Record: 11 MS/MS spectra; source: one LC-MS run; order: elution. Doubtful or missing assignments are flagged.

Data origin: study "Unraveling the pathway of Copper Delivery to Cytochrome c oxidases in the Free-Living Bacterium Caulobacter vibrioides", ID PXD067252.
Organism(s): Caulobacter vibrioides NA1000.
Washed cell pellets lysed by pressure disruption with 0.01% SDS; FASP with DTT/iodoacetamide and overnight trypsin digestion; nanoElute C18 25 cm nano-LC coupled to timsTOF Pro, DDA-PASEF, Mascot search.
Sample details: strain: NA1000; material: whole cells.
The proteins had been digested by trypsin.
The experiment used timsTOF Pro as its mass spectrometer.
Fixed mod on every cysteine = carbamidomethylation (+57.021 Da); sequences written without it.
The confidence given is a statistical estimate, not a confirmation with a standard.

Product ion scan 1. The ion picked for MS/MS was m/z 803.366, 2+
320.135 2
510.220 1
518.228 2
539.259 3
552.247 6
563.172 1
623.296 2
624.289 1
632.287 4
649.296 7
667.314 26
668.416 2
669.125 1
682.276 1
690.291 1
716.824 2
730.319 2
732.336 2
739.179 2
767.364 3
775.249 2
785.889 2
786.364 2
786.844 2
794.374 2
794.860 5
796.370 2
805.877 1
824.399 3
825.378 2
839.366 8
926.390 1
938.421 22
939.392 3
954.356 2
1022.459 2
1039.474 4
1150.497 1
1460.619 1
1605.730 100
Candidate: HSLGDVTGAYWDER
Probability correct: 0.60
Precursor neutral mass: 1604.717 Da
Assigned peaks:
- y_6+, 839.366
- b_5+, 510.220
- b_8+, 767.364
- parent-H2O++, 794.374
- parent-NH3++, 794.860
- parent+, 1605.730

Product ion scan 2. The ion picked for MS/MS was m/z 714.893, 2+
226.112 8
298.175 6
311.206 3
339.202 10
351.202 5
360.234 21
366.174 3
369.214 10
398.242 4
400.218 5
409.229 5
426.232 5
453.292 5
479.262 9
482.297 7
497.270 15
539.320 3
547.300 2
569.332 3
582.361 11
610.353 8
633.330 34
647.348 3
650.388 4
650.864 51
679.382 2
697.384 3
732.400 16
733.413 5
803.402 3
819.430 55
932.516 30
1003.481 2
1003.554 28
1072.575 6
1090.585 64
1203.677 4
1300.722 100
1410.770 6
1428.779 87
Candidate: GAPISALSVSADGKR
Probability correct: 0.99
Formula: C60H105N19O21 | Bonds covered: 9 of 14 | Protein match: Vegetatible incompatibility protein HET-E-1 (CCNA_00326, A0A0H3C517) | Protein's organism: Caulobacter vibrioides | Precursor neutral mass: 1427.771 Da
Assigned peaks:
- y_3+, 360.234
- y_6+, 633.330
- y_7+, 732.400
- y_8+, 819.430
- y_9+, 932.516
- y_10+, 1003.554
- y_11+, 1090.585
- y_12+, 1203.677
- y_13+, 1300.722
- y_13++, 650.864
- b_4+, 339.202
- b_5+, 426.232
- b_6+, 497.270
- b_7+, 610.353
- b_8+, 697.384
- y_11-H2O+, 1072.575
- b_6-H2O+, 479.262
- b_8-H2O+, 679.382
- a_4+, 311.206
- a_5+, 398.242
- a_7+, 582.361
- parent+, 1428.779
- internal PIS, 298.175
- internal APIS, 369.214
- internal PISAL, 482.297
- internal PISALS, 569.332

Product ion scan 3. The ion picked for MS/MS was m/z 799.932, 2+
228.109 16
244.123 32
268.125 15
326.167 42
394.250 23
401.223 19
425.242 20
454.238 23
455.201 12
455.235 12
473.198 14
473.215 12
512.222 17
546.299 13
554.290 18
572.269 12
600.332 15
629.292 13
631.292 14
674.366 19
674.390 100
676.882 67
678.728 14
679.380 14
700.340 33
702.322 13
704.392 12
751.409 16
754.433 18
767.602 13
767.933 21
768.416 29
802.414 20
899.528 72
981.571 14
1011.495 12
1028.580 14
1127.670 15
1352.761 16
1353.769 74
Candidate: VM[Oxidation]PEVGAPKPPSFVK
Probability correct: 0.90
Formula: C74H119N17O20S | Bonds covered: 6 of 14 | Protein match: M16 family peptidase (CCNA_02661, A0A0H3CB39) | Protein's organism: Caulobacter vibrioides | Precursor neutral mass: 1597.849 Da
Assigned peaks:
- y_6+, 674.390
- y_8+, 899.528
- y_13+, 1352.761
- y_13++, 676.882
- b_4+, 473.215
- b_5+, 572.269
- b_6+, 629.292
- b_7+, 700.340
- b_4-H2O+, 455.201
- b_9-H2O++, 454.238
- parent-CH4SO++, 767.933

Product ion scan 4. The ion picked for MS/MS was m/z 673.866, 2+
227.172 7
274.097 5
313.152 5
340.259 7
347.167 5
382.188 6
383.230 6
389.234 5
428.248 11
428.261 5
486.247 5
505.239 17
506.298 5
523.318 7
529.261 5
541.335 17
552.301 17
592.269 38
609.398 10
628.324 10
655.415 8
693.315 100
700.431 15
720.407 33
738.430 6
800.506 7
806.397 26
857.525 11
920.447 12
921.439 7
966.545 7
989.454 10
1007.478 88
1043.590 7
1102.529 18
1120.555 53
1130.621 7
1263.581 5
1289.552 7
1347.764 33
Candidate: ILISNITSSAGDR
Probability correct: 0.99
Formula: C56H99N17O21 | Bonds covered: 8 of 12 | Protein match: Endopygalactorunase (CCNA_00608, A0A0H3C448) | Protein's organism: Caulobacter vibrioides | Precursor neutral mass: 1345.717 Da
Assigned peaks:
- y_3+, 347.167
- y_5+, 505.239
- y_6+, 592.269
- y_7+, 693.315
- y_8+, 806.397
- y_9+, 920.447
- y_10+, 1007.478
- y_11+, 1120.555
- b_2+, 227.172
- b_3+, 340.259
- b_5+, 541.335
- y_10-H2O+, 989.454
- y_11-H2O+, 1102.529
- b_5-H2O+, 523.318
- b_7-NH3+, 738.430
- internal LISN, 428.248
Looks chimeric with: MIHFVPPHLEK, charge 2, m/z 674.37; its peaks: b_3+ 382.188, b_4+ 529.261, b_5+ 628.324, y_6+ 720.407, y_8+ 966.545

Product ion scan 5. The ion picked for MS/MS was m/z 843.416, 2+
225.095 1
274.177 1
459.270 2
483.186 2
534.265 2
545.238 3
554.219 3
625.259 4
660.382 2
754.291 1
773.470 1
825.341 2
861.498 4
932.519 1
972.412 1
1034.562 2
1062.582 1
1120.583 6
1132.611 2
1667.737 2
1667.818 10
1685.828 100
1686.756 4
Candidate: HSEEAAEAFQQAVLR
Probability correct: 0.90
Formula: C72H112N22O25 | Bonds covered: 7 of 14 | Protein match: AsnC-family transcriptional regulator (CCNA_02618, A0A0H3C9J5) | Protein's organism: Caulobacter vibrioides | Precursor neutral mass: 1684.817 Da
Assigned peaks:
- y_7+, 861.498
- y_8+, 932.519
- y_10+, 1132.611
- b_2+, 225.095
- b_4+, 483.186
- b_5+, 554.219
- b_6+, 625.259
- b_7+, 754.291
- b_8+, 825.341
- b_9+, 972.412
- parent+, 1685.828

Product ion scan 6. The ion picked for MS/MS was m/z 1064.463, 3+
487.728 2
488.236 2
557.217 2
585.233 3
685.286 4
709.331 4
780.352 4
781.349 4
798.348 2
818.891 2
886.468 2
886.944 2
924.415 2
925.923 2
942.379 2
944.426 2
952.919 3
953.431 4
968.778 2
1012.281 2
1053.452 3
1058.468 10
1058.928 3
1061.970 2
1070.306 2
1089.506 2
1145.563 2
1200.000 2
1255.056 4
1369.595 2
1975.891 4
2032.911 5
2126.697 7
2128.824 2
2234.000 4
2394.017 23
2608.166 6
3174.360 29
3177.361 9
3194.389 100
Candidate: QYYETICGGSGAGPDFAGTDAVQTHMTNSR
Probability correct: 0.90
Formula: C133H199N39O49S2 | Bonds covered: 10 of 29 | Protein match: N-methylhydantoinase HyuB (CCNA_02454, A0A0H3C9T9) | Protein's organism: Caulobacter vibrioides | Precursor neutral mass: 3190.367 Da
Assigned peaks:
- y_8++, 487.728
- y_13++, 709.331
- y_17++, 924.415
- y_18++, 952.919
- y_19+, 1975.891
- y_20+, 2032.911
- y_23+, 2234.000
- y_24+, 2394.017
- y_26+, 2608.166
- b_5+, 685.286
- y_18-NH3++, 944.426
- b_6-H2O+, 780.352
- b_6-NH3+, 781.349
- parent-H2O+++, 1058.468

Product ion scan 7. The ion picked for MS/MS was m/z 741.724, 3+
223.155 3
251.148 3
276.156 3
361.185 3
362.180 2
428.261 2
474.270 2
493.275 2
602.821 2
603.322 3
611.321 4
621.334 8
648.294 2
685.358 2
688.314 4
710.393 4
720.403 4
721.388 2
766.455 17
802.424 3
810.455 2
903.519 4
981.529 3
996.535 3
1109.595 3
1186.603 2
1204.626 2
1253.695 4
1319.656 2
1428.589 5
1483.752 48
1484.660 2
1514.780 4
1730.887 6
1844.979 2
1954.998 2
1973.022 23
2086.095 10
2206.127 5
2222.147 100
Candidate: HIELQVIADSHGNVVHLGER
Probability correct: 0.99
Formula: C96H155N31O30 | Bonds covered: 11 of 19 | Protein match: Biotin carboxylase (CCNA_01961, A0A0H3CAS3) | Protein's organism: Caulobacter vibrioides | Precursor neutral mass: 2222.150 Da
Assigned peaks:
- y_3+, 361.185
- y_4+, 474.270
- y_5+, 611.321
- y_6+, 710.393
- y_11+, 1204.626
- y_11++, 602.821
- y_12+, 1319.656
- y_16+, 1730.887
- y_18+, 1973.022
- y_19+, 2086.095
- b_2+, 251.148
- b_4+, 493.275
- b_5+, 621.334
- b_6+, 720.403
- y_11-H2O+, 1186.603
- y_18-H2O+, 1954.998
- b_3-H2O+, 362.180
- b_5-H2O+, 603.322
- b_17-H2O+, 1844.979
- a_2+, 223.155

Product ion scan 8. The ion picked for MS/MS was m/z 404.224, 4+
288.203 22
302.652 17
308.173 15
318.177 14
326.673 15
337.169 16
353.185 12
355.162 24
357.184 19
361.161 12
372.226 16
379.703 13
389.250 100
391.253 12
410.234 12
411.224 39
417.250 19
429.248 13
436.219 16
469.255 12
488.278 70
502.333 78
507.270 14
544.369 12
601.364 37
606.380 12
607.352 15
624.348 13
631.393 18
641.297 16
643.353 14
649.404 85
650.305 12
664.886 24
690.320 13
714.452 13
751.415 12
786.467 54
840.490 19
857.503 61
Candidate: WVDKEVAHFLTLR
Probability correct: 0.99
Formula: C76H116N20O19 | Bonds covered: 7 of 12 | Protein match: Tetratricopeptide repeat family protein (CCNA_01479, A0A0H3C7F9) | Protein's organism: Caulobacter vibrioides | Precursor neutral mass: 1612.867 Da
Assigned peaks:
- y_2+, 288.203
- y_3+, 389.250
- y_4+, 502.333
- y_5+, 649.404
- y_6+, 786.467
- y_7+, 857.503
- y_7++, 429.248
- y_10++, 607.352
- y_3-NH3+, 372.226
- y_5-H2O+, 631.393
- b_5-NH3+, 641.297
- internal VAH, 308.173
- internal AHFL, 469.255

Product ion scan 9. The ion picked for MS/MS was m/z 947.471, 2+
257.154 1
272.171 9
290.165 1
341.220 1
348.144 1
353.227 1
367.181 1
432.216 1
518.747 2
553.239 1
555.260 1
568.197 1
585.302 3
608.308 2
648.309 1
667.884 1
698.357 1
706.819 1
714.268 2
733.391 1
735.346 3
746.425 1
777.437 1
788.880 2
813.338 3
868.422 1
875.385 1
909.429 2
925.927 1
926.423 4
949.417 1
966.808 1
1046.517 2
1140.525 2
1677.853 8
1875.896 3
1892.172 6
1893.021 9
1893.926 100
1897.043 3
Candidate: DTPAQLKEYLSNFDPR
Probability correct: 0.90
Formula: C84H128N22O28 | Bonds covered: 6 of 15 | Protein match: SCO1/SenC family protein (CCNA_03618, A0A0H3CC20) | Protein's organism: Caulobacter vibrioides | Precursor neutral mass: 1892.927 Da
Assigned peaks:
- y_2+, 272.171
- y_5+, 648.309
- y_6+, 735.346
- y_9+, 1140.525
- y_14+, 1677.853
- b_9+, 1046.517
- b_6-H2O+, 608.308
- parent+, 1893.926

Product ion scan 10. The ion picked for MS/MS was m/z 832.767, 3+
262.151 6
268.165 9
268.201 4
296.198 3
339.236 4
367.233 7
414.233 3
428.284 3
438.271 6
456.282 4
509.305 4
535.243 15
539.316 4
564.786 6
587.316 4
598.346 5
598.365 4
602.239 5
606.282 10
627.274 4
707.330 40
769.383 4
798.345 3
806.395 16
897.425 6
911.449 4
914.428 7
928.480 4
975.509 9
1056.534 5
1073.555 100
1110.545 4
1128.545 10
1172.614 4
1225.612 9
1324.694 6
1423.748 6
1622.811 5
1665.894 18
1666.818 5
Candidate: TLAGLAADESQAPVVPGLVTAGTDSR
Probability correct: 0.90
Formula: C106H178N30O39 | Bonds covered: 11 of 25 | Protein match: Carboxypeptidase S (CCNA_00773, A0A0H3C6J6) | Protein's organism: Caulobacter vibrioides | Precursor neutral mass: 2495.279 Da
Assigned peaks:
- y_2+, 262.151
- y_5+, 535.243
- y_6+, 606.282
- y_7+, 707.330
- y_8+, 806.395
- y_11+, 1073.555
- y_12+, 1172.614
- b_5+, 456.282
- b_7+, 598.365
- b_12+, 1128.545
- b_13+, 1225.612
- b_14+, 1324.694
- b_15+, 1423.748
- y_11-NH3+, 1056.534
- b_3-H2O+, 268.165
- b_5-H2O+, 438.271
- b_6-H2O+, 509.305
- b_10-H2O+, 911.449
- b_12-H2O+, 1110.545
- a_5+, 428.284
- internal PVV, 296.198
- internal APVV, 367.233
- internal PGLVTA, 539.316

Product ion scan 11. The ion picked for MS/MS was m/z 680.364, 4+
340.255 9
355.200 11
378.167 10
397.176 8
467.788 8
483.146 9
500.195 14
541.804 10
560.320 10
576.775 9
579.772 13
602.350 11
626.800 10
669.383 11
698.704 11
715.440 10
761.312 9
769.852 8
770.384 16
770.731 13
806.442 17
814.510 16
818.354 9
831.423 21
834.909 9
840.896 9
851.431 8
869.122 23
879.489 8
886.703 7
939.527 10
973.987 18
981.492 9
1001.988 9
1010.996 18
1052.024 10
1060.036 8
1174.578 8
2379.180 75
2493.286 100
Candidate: LILATDPDREGEAISWHVLEVLNK
Probability correct: 0.90
Formula: C122H196N32O38 | Bonds covered: 7 of 23 | Protein match: DNA topoisomerase 1 (topA, A0A0H3CA12) | Protein's organism: Caulobacter vibrioides | Precursor neutral mass: 2717.427 Da
Assigned peaks:
- y_5+, 602.350
- y_6+, 715.440
- y_7+, 814.510
- y_11++, 669.383
- y_21+, 2379.180
- y_22+++, 831.423
- y_23+++, 869.122
- b_3+, 340.255
- y_9-H2O++, 560.320